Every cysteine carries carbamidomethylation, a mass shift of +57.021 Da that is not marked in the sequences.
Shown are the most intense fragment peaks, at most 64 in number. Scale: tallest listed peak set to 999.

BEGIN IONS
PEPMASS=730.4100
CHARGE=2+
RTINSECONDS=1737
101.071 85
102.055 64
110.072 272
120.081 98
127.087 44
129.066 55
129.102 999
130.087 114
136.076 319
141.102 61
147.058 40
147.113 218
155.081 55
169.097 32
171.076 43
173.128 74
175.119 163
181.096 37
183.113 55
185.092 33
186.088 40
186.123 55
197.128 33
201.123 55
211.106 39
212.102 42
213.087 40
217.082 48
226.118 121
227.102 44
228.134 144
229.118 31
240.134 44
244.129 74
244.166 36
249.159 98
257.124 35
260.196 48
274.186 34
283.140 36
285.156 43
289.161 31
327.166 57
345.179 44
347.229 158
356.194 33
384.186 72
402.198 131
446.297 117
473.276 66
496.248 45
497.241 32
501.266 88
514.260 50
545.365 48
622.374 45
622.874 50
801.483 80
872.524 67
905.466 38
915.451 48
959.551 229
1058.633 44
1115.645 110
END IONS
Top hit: TDKGVSAAGQVVSLK
Confidence: 99%
Other possibilities: none
Modified residues: none; Precursor error: +0.8 ppm; Share of listed intensity explained: 56%; From protein: Pseudouridylate synthase 1 homolog (PUS1, Q9Y606); Observed mass: 1458.805 Da; Order not shown by the fragments: T1-D2, A8-Q10
Ions assigned: 101.071 is Imm-Q; 129.102 is y1-18; 130.087 is y1-17; 147.113 is y1; 217.082 is b2; 226.118 is internal GVS-18; 244.129 is internal GVS; 257.124 is internal AGQ; 260.196 is y2; 285.156 is internal GQV; 327.166 is b3-18; 345.179 is b3; 347.229 is y3; 356.194 is internal AGQV; 384.186 is b4-18; 402.198 is b4; 446.297 is y4; 501.266 is b5; 545.365 is y5; 622.374 is y13^2+; 622.874 is y13^2+ isotope; 801.483 is y8; 872.524 is y9; 915.451 is b10; 959.551 is y10; 1115.645 is y12

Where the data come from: The sample derives from Homo sapiens. Experimental condition: strain: ZR-75-1; material: cultured breast cancer cells; health: breast carcinoma cell line; method: label-free LC-MS/MS, Q Exactive. The proteins were cleaved with trypsin. Method used for fragmentation: HCD.